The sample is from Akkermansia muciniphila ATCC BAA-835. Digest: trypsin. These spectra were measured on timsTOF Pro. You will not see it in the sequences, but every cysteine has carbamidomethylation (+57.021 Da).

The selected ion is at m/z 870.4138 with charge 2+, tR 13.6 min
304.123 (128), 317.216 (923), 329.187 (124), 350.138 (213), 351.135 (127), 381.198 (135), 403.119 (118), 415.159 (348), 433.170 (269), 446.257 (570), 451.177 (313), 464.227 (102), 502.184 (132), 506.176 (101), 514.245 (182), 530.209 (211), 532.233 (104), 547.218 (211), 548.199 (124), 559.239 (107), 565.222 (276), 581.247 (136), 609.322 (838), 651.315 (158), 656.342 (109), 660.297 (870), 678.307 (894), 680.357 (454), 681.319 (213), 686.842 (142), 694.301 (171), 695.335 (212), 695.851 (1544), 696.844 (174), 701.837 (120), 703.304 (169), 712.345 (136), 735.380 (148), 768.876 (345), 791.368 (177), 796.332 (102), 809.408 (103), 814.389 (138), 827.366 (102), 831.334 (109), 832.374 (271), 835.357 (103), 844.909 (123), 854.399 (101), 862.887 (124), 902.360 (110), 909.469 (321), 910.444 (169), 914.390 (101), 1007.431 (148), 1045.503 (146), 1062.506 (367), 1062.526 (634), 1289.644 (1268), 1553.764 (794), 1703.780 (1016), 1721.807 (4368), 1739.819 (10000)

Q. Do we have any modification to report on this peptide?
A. Yes. To be listed: oxidation on H7.

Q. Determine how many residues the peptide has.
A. Length: 15 residues.

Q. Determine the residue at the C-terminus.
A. Lysine (K)

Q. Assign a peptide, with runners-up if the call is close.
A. EGYTNIH[Oxidation]TQAYEVAK
Probability correct: 90%
Other possibilities: none in contention

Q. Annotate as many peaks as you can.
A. 317.216 = y3+ | 446.257 = y4+ | 609.322 = y5+ | 680.357 = y6+ | 909.469 = y8+ | 1062.526 = y9+ | 1289.644 = y11+ | 695.851 = y12++ | 1553.764 = y13+ | 350.138 = b3+ | 451.177 = b4+ | 565.222 = b5+ | 678.307 = b6+ | 1045.503 = y9-NH3+ | 686.842 = y12-H2O++ | 768.876 = y13-NH3++ | 433.170 = b4-H2O+ | 547.218 = b5-H2O+ | 548.199 = b5-NH3+ | 660.297 = b6-H2O+ | 914.390 = b8-H2O+ | 703.304 = b12-H2O++ | 1739.819 = prec+

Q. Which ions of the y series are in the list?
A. y3, y4, y5, y6, y8, y9, y11, y12 and y13.